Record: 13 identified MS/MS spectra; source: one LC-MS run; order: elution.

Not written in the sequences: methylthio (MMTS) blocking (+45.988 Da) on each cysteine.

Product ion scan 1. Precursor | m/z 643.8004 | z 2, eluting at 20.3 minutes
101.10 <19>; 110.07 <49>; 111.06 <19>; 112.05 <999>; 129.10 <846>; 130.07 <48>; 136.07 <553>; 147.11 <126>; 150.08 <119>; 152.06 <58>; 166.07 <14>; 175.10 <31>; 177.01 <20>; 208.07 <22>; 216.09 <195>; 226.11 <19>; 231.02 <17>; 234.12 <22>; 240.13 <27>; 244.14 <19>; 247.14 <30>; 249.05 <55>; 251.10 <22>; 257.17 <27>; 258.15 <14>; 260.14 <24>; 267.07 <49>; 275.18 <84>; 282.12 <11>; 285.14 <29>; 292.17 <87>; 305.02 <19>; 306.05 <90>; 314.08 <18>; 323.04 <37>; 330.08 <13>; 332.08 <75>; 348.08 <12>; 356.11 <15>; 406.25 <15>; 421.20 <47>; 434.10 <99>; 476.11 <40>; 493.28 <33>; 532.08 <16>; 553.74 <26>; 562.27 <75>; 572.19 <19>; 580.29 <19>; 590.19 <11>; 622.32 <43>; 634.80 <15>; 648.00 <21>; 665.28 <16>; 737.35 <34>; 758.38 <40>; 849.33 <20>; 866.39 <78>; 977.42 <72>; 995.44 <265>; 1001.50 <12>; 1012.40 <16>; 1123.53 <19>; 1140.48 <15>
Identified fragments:
- y3, 406.25
- y4, 493.28
- y5, 622.32
- y6, 737.35
- y7, 866.39
- y8, 995.44
- y9, 1123.53
- y9 2+, 562.27
- b2, 292.17
- b5, 665.28
- b8, 1012.40
- b9, 1140.48
- y1-H2O, 129.10
- y8-H2O, 977.42
- precursor-H2O 2+, 634.80
Peptide matches:
1. YKEEDESMKK	0.99
PTMs: none
Bond coverage: 9 of 9
Order not fixed by the main ion series: none

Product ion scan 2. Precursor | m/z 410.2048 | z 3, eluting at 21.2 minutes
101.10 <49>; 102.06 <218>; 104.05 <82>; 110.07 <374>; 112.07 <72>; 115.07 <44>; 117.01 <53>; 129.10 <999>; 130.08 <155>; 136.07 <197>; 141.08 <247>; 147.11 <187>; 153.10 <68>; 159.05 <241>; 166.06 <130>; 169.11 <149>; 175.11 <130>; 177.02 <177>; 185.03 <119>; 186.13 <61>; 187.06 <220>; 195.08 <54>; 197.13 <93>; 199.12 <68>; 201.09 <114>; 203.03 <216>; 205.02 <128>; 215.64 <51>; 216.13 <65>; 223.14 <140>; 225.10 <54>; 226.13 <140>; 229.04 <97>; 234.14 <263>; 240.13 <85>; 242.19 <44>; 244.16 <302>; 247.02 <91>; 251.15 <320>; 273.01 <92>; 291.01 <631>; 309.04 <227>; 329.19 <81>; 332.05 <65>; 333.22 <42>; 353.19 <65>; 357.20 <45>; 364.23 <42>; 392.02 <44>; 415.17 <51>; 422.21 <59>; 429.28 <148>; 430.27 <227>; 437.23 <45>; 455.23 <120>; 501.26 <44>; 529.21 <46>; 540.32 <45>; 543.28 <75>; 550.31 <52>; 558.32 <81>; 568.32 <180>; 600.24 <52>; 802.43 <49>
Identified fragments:
- y1, 147.11
- y2, 244.16
- y4, 429.28
- y5, 558.32
- b6, 600.24
- y1-H2O, 129.10
- y5-H2O, 540.32
- immonium E, 102.06
- immonium M, 104.05
Peptide matches:
1. APMGENAEGKPK	0.90
PTMs: none
Bond coverage: 5 of 11
From protein: NADH-cytochrome b5 reductase (KY290_026622, A0ABQ7UZ21)
Order not fixed by the main ion series: A1-N6, G9-K10

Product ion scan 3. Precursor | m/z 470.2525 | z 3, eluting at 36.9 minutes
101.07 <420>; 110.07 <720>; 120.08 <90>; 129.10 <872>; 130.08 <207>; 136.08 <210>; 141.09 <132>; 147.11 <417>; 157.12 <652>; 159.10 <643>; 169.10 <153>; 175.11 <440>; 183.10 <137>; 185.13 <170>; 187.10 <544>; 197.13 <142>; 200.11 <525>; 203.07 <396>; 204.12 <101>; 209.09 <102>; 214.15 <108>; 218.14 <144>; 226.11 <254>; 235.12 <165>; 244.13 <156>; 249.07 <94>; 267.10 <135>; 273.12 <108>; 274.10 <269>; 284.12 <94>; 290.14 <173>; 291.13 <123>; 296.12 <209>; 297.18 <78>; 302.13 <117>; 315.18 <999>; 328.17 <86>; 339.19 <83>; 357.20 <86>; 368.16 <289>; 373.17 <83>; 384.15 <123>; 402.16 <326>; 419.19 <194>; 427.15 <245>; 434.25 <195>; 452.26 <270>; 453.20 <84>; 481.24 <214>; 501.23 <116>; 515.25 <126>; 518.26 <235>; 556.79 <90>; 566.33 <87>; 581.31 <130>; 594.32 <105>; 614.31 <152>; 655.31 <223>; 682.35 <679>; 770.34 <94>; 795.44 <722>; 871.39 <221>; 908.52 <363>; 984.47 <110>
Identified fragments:
- y1, 147.11
- y4, 452.26
- y5, 581.31
- y6, 682.35
- y7, 795.44
- y8, 908.52
- b3, 302.13
- b4, 373.17
- b5, 501.23
- b6, 614.31
- y4-H2O, 434.25
- b2-H2O, 169.10
- b3-H2O, 284.12
- internal SDA, 274.10
- internal TEH, 368.16
- internal SDAQ, 402.16
- internal ITEH, 481.24
- immonium H, 110.07
Peptide matches:
1. VSDAQIITEHPAK	0.99
PTMs: none
Bond coverage: 8 of 12
From protein: Pyrophosphate--fructose 6-phosphate 1-phosphotransferase subunit alpha (PFP-ALPHA, M1CV13)
Order not fixed by the main ion series: V1-D3, H10-A12

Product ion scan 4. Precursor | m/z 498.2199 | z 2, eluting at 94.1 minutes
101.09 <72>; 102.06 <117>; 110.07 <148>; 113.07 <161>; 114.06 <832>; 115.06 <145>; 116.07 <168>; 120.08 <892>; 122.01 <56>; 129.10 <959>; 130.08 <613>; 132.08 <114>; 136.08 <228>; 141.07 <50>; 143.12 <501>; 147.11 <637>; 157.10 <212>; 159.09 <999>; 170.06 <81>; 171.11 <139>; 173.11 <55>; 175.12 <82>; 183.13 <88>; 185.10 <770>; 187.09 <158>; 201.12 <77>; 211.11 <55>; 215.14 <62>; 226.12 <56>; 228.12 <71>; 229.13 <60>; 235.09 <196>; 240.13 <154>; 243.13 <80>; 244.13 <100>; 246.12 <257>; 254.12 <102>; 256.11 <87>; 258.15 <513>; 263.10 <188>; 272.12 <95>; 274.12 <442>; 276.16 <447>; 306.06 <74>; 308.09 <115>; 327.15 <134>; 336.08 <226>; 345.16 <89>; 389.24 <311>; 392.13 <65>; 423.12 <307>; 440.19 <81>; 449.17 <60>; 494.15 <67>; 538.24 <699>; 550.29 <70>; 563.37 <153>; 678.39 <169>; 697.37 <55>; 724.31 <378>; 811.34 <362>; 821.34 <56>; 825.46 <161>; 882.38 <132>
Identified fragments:
- y1, 147.11
- y2, 276.16
- y3, 389.24
- y4, 538.24
- y5, 724.31
- y6, 811.34
- y7, 882.38
- b1, 114.06
- b2, 185.10
- b3, 272.12
- y1-H2O, 129.10
- y2-H2O, 258.15
- b3-H2O, 254.12
- b4-H2O, 440.19
- a3, 244.13
- internal IE-CO, 215.14
- internal IE, 243.13
- internal SW-CO, 246.12
- internal SW-H2O, 256.11
- internal SW, 274.12
- internal WC-CO, 308.09
- internal ASW-H2O, 327.15
- internal WC, 336.08
- internal ASW, 345.16
- internal CIE, 392.13
- internal SWC, 423.12
- internal WCI, 449.17
- internal ASWC, 494.15
- immonium W, 159.09
Peptide matches:
1. [Acetyl]-AASWCIEK	0.99
PTMs: acetylation on the N-terminus
Bond coverage: 7 of 7
Order not fixed by the main ion series: none

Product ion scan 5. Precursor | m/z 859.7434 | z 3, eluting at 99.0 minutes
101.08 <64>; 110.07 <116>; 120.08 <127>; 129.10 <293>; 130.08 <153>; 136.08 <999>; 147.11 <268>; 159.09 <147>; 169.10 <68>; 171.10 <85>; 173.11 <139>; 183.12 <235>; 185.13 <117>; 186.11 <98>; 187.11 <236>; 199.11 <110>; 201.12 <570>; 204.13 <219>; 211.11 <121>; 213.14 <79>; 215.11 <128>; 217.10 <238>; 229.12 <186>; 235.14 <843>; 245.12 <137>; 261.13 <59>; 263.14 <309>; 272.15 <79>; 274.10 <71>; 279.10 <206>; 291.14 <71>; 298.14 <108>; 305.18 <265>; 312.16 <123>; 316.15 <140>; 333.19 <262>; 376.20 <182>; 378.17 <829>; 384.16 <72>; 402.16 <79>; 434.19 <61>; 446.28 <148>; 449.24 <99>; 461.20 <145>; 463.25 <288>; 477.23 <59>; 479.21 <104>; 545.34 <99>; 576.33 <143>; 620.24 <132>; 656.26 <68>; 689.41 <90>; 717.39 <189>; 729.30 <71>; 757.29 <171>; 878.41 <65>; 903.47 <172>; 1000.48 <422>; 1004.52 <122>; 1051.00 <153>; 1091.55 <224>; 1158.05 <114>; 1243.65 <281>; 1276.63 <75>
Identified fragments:
- y1, 147.11
- y2, 204.13
- y3, 305.18
- y5, 463.25
- y6, 576.33
- y7, 689.41
- y13, 1243.65
- y17 2+, 878.41
- y19 2+, 1000.48
- y20 2+, 1051.00
- y22 2+, 1158.05
- b2, 263.14
- b3, 378.17
- b4, 477.23
- y2-NH3, 187.11
- a2, 235.14
- a4, 449.24
- internal VT, 201.12
- internal EV, 229.12
- internal YD, 279.10
- internal DVT, 316.15
- internal YDVT, 479.21
- internal PFMED, 620.24
- internal PFMEDH, 757.29
- immonium H, 110.07
- immonium F, 120.08
- immonium Y, 136.08
Peptide matches:
1. VYDVTPFMEDHPGGDEVLLSATGK	0.99
PTMs: none
Bond coverage: 12 of 23
From protein: Cytochrome b5 heme-binding domain-containing protein (KY290_028052, A0ABQ7UGR4)
Order not fixed by the main ion series: V1-Y2, P6-F7, M8-H11, P12-V17, S20-A21

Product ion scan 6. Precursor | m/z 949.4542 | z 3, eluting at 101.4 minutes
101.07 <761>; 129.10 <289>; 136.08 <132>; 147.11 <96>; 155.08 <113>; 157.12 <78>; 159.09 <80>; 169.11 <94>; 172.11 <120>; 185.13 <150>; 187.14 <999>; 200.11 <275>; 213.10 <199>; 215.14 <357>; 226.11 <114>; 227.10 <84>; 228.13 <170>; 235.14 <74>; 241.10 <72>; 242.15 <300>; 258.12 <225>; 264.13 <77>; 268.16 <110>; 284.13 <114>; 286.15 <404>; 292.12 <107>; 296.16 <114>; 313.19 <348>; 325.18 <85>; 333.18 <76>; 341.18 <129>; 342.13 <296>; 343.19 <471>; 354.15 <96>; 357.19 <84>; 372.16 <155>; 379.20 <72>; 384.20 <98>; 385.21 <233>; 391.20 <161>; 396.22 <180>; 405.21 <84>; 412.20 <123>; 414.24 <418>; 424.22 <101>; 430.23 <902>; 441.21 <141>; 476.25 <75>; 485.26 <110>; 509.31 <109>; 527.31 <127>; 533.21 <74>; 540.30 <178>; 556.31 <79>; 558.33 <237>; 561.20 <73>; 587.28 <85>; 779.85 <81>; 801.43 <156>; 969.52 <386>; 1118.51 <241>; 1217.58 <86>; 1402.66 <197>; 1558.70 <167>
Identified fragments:
- y3, 333.18
- y4, 430.23
- y5, 558.33
- y7, 801.43
- y9, 969.52
- y9 2+, 485.26
- y10, 1118.51
- y11, 1217.58
- y14, 1558.70
- y14 2+, 779.85
- b2, 215.14
- b4, 414.24
- b5, 527.31
- b3-H2O, 325.18
- b4-H2O, 396.22
- b5-H2O, 509.31
- a2, 187.14
- internal PG, 155.08
- internal AL, 185.13
- internal VQ, 228.13
- internal LQ, 242.15
- internal LQA, 313.19
- internal QYV, 391.20
- internal LQY, 405.21
- internal PAGW, 412.20
- internal ALQY, 476.25
- internal PAGWK, 540.30
- immonium Q, 101.07
- immonium Y, 136.08
- immonium W, 159.09
Peptide matches:
1. TLQALQYVQENPDEVCPAGWKPGEK	0.99
PTMs: only the fixed ones
Bond coverage: 11 of 24
Order not fixed by the main ion series: T1-L2, Q3-A4, Q6-N11, P12-E14, P17-A18, G19-W20, G23-K25

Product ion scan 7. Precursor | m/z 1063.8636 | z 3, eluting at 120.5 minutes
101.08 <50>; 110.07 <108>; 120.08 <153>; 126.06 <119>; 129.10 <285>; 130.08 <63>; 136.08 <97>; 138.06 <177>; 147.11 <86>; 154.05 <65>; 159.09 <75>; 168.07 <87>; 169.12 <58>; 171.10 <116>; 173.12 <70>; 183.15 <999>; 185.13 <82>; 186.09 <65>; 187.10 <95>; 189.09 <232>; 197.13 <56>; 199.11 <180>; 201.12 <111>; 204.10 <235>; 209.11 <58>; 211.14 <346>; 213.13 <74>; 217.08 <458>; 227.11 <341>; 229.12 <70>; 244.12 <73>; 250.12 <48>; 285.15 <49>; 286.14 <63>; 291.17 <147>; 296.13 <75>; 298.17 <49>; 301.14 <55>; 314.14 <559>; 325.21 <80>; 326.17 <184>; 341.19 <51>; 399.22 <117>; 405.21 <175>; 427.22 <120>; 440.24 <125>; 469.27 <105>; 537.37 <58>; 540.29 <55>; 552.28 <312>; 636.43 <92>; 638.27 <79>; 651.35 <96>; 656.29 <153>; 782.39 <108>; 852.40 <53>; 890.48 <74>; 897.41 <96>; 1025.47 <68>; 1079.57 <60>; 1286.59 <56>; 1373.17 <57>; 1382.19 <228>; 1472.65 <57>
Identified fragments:
- y3, 291.17
- y4, 405.21
- y5, 552.28
- y6, 651.35
- y6 2+, 326.17
- y7, 782.39
- y8, 897.41
- y9, 1025.47
- y11, 1286.59
- y13, 1472.65
- y25 2+, 1382.19
- b2, 217.08
- b3, 314.14
- b4, 427.22
- y1-H2O, 129.10
- a2, 189.09
- a3, 286.14
- a4, 399.22
- internal PEVNSE, 656.29
- immonium F, 120.08
Peptide matches:
1. SEPIPEVNSEPVKVLVADNFQDMVFNSGK	0.90
PTMs: none
Bond coverage: 12 of 28
Order not fixed by the main ion series: S1-E2, P5-V16, A17-D18, N19-F20, S27-K29

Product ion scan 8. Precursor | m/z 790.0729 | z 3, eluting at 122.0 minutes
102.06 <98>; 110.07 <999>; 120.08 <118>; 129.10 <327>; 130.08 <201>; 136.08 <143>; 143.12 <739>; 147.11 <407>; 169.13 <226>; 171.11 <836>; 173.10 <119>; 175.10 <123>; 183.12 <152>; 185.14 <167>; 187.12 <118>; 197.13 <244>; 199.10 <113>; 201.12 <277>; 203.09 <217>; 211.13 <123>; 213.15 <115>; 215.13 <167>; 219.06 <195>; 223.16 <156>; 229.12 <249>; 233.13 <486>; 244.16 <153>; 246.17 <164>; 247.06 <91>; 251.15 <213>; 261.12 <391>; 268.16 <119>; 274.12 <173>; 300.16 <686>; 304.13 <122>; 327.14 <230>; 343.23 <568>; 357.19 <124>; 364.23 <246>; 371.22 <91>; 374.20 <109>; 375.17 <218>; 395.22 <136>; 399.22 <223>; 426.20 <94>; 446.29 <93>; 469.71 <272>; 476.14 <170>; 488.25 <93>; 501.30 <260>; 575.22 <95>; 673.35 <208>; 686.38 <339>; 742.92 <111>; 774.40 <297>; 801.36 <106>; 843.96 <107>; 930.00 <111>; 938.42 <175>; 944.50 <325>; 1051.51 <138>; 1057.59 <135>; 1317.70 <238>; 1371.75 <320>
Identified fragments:
- y1, 147.11
- y3, 343.23
- y5, 501.30
- y7, 673.35
- y8, 774.40
- y10, 944.50
- y11, 1057.59
- y13, 1317.70
- b2, 247.06
- b7, 801.36
- b8, 938.42
- b8 2+, 469.71
- b9, 1051.51
- y6-NH3 2+, 300.16
- a2, 219.06
- internal LLH, 364.23
- internal IPY, 374.20
- internal PNDV, 426.20
- immonium H, 110.07
- immonium Y, 136.08
Peptide matches:
1. CPNDVLLHIPYLGLTGDGTPVK	0.99
PTMs: only the fixed ones
Bond coverage: 11 of 21
Order not fixed by the main ion series: C1-P2, N3-L7, P10-Y11, G13-L14, G16-D17, G18-T19, P20-V21

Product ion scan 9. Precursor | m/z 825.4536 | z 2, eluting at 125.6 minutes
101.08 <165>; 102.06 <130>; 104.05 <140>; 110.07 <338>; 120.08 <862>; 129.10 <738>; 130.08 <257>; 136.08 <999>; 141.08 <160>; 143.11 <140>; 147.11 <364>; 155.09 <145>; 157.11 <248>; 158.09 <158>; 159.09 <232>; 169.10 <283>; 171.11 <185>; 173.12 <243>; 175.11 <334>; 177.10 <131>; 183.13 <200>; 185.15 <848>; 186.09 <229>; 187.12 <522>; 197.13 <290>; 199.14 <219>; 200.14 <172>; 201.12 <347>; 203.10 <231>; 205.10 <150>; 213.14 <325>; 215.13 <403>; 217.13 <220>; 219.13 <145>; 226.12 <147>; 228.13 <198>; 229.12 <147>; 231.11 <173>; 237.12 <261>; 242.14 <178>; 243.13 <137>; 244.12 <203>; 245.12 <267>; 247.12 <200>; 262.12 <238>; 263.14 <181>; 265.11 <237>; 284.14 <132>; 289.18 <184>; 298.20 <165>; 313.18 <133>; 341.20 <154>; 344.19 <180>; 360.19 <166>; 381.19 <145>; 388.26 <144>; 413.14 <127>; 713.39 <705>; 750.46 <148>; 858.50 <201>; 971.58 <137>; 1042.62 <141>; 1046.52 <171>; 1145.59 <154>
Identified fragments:
- y1, 147.11
- y3, 289.18
- y4, 388.26
- y8, 858.50
- y9, 971.58
- y10, 1042.62
- b2-H2O, 197.13
- b3-H2O, 360.19
- immonium Y, 136.08
Peptide matches:
1. ITYTEAIDILEVAAK	0.90
PTMs: none
Bond coverage: 6 of 14
From protein: asparagine--tRNA ligase (KY290_006132, A0ABQ7WGK2)
Order not fixed by the main ion series: I1-E5, D8-E11

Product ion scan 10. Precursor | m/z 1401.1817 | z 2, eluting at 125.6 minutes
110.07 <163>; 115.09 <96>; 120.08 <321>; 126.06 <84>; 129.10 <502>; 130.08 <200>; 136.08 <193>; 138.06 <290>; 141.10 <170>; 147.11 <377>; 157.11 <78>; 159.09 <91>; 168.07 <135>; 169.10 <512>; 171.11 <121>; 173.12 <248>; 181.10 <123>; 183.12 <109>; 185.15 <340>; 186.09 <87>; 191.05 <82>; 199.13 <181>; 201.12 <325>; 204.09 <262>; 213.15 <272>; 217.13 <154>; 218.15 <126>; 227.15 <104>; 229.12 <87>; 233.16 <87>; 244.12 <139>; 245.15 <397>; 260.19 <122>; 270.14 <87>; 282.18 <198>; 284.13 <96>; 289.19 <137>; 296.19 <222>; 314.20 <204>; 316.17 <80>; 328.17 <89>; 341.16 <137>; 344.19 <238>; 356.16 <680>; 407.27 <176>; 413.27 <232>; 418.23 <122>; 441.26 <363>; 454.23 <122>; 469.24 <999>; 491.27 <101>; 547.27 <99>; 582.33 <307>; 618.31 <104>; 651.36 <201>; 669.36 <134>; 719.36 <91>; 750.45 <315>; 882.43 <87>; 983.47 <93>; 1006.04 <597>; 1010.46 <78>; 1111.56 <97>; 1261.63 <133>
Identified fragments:
- y1, 147.11
- y2, 218.15
- y3, 289.19
- y4, 418.23
- y5, 547.27
- y6, 618.31
- y7, 719.36
- y8, 882.43
- y9, 983.47
- y10, 1111.56
- y19 2+, 1010.46
- b3, 356.16
- b4, 469.24
- b5, 582.33
- b6, 669.36
- y1-H2O, 129.10
- y1-NH3, 130.08
- b6-H2O, 651.36
- a3, 328.17
- a4, 441.26
- immonium F, 120.08
- immonium Y, 136.08
Peptide matches:
1. [Gln->pyro-Glu]-QMLLLSLGTGTNSEFDKTYTAEEAAK	0.99
PTMs: cyclisation to pyroglutamate on the N-terminus
Bond coverage: 15 of 25
Order not fixed by the main ion series: Q1-L3, G8-D16

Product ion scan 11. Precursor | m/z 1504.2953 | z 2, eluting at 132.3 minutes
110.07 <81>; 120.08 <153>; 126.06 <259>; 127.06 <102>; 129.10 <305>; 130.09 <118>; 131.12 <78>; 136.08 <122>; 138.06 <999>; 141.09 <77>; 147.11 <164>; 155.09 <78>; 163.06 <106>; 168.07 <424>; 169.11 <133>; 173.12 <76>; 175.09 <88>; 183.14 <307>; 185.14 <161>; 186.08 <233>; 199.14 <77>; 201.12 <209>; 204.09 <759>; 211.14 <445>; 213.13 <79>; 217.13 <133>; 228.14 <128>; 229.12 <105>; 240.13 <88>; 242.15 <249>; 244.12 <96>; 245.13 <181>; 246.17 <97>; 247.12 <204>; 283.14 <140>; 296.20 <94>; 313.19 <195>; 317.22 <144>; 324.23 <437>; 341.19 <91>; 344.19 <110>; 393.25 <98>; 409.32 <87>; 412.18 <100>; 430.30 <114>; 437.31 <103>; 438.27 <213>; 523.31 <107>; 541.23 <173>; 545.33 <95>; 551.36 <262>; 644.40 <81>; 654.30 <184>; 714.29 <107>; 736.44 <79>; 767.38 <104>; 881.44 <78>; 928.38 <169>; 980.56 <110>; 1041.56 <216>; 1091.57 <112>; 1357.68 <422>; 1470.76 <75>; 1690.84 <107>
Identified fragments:
- y1, 147.11
- y3, 317.22
- y4, 430.30
- y5, 545.33
- y6, 644.40
- y13, 1357.68
- y14, 1470.76
- y16, 1690.84
- b2, 211.14
- b3, 324.23
- b4, 437.31
- b5, 551.36
- b10, 1091.57
- y1-H2O, 129.10
- y1-NH3, 130.09
- a4, 409.32
- internal PAA, 240.13
- internal NPA, 283.14
- internal PANE, 412.18
- internal PIIN, 438.27
- internal PANEE, 541.23
- internal PANEEI, 654.30
- immonium Y, 136.08
Peptide matches:
1. LPIINPANEEIIGYIPAATEEDVDIAVK	0.90
PTMs: none
Bond coverage: 13 of 27
Order not fixed by the main ion series: L1-P2, P6-E10, G13-Y14, P16-D22, A26-V27

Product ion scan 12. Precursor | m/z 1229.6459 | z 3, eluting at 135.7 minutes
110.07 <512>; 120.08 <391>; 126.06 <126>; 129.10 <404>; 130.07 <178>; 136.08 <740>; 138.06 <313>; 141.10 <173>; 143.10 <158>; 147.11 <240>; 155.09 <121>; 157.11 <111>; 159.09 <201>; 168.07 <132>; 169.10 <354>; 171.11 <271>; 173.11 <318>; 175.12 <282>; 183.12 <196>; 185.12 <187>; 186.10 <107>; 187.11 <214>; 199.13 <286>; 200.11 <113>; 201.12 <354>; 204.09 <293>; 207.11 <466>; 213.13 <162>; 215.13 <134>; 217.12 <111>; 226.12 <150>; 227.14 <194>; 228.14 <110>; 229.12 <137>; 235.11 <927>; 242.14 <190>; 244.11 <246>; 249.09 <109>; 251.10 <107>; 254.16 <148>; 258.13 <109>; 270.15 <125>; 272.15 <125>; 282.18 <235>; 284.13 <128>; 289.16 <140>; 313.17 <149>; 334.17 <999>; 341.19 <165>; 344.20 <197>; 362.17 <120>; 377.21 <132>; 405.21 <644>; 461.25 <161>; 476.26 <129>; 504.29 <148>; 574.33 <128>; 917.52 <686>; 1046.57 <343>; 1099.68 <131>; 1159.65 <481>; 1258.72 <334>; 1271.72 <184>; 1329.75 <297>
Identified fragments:
- y1, 175.12
- y4, 461.25
- y5, 574.33
- y8, 917.52
- y9, 1046.57
- y10, 1159.65
- y11, 1258.72
- y12, 1329.75
- b2, 235.11
- b3, 334.17
- b4, 405.21
- a2, 207.11
- immonium H, 110.07
- immonium F, 120.08
- immonium Y, 136.08
- immonium W, 159.09
Peptide matches:
1. AYVAVNDTGVHQLISHWLNTHAVIEPFVIATNR via the M+1 peak	0.90
PTMs: none
Bond coverage: 11 of 32
Order not fixed by the main ion series: A1-Y2, V5-H21, P26-V28, A30-N32

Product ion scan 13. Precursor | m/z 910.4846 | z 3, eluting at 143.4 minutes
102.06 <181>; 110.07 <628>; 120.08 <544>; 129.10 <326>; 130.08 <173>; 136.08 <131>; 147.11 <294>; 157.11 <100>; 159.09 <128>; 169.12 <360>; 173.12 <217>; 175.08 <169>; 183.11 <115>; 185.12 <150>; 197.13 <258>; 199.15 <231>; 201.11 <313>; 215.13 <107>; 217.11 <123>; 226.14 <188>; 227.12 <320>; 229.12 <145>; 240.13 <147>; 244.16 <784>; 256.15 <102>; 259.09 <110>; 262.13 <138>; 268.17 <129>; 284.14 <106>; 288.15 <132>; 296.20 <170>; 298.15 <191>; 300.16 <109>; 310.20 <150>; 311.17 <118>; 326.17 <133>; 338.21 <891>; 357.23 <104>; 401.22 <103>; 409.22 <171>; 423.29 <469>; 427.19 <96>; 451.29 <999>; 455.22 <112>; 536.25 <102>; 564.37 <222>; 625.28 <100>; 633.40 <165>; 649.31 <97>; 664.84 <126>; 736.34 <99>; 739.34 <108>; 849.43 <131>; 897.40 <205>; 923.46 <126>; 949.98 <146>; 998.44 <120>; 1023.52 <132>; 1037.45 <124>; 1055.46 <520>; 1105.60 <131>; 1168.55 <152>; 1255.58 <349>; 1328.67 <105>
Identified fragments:
- y1, 147.11
- y2, 244.16
- b6, 736.34
- b7, 849.43
- b17 2+, 949.98
- b18 2+, 1023.52
- y1-H2O, 129.10
- b2-H2O, 183.11
- internal DIP, 326.17
- immonium E, 102.06
- immonium H, 110.07
- immonium F, 120.08
Peptide matches:
1. ISPWHDIPLHLGDGVFNFVVEIPK	0.90
PTMs: none
Bond coverage: 6 of 23
Order not fixed by the main ion series: I1-D6, P8-N17, V19-I22

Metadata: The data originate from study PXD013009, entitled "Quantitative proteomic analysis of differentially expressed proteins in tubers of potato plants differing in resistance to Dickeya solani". The sample analysed here came from Solanum tuberosum. Sample details: material: tuber tissue. Enzyme used for proteolysis: trypsin. The data come from Q Exactive.